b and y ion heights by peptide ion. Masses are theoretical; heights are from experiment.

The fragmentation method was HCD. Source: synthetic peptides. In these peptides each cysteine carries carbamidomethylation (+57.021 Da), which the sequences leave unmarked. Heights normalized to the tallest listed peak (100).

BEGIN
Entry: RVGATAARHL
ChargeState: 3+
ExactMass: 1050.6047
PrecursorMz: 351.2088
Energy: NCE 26
Ion m/z|Abundance|Annotation
132.102|23|y1
284.172|29|y5²⁺
313.198|37|b3
384.235|97|b4
392.233|56|b8²⁺
425.262|20|y3
460.762|75|b9²⁺
485.283|44|b5
496.299|100|y4
567.336|92|y5
668.384|25|y6
END

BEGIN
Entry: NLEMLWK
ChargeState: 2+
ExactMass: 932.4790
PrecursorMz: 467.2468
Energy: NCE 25
Ion m/z|Abundance|Annotation
147.113|9|y1
228.134|26|b2
289.162|1|y4²⁺
333.192|19|y2
357.177|7|b3
410.225|8|y6²⁺
446.276|10|y3
488.217|2|b4
577.317|28|y4
601.301|1|b5
706.359|100|y5
787.381|1|b6
819.443|10|y6
END

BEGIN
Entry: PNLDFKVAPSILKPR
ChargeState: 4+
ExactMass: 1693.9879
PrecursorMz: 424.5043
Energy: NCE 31
Ion m/z|Abundance|Annotation
175.119|12|y1
200.637|2|y3²⁺
212.103|34|b2
257.179|7|y4²⁺
272.172|41|y2
313.721|5|y5²⁺
325.187|13|b3
357.237|6|y6²⁺
358.192|1|b6²⁺
370.245|8|y10³⁺
400.267|43|y3
405.763|100|y7²⁺
419.268|32|y11³⁺
440.214|46|b4
441.282|42|y8²⁺
443.245|7|b8²⁺
457.610|3|y12³⁺
490.816|32|y9²⁺
495.305|8|y13³⁺
513.351|60|y4
533.319|9|y14³⁺
535.287|8|b10²⁺
554.864|10|y10²⁺
587.282|6|b5
591.830|1|b11²⁺
626.435|10|y5
628.398|3|y11²⁺
685.911|6|y12²⁺
713.467|14|y6
715.377|2|b6
810.520|20|y7
814.446|1|b7
881.557|7|y8
885.483|2|b8
980.625|3|y9
1069.568|2|b10
END

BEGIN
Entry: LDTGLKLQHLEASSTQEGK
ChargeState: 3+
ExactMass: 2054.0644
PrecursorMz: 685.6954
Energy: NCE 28
Ion m/z|Abundance|Annotation
147.113|17|y1
204.134|42|y2
229.118|39|b2
330.166|7|b3
333.177|14|y3
387.187|13|b4
500.271|11|b5
503.788|62|b9²⁺
525.259|6|y10²⁺
560.330|31|b10²⁺
562.283|6|y5
593.789|19|y11²⁺
624.851|37|b11²⁺
649.315|27|y6
657.818|6|y12²⁺
660.370|18|b12²⁺
703.886|11|b13²⁺
714.360|19|y13²⁺
736.347|40|y7
741.451|5|b7
778.407|37|y14²⁺
807.384|70|y8
834.949|11|y15²⁺
861.955|10|b16²⁺
863.460|35|y16²⁺
869.509|31|b8
913.984|51|y17²⁺
926.476|13|b17²⁺
936.427|100|y9
954.987|8|b18²⁺
971.497|29|y18²⁺
1006.568|26|b9
1049.511|36|y10
1186.570|5|y11
END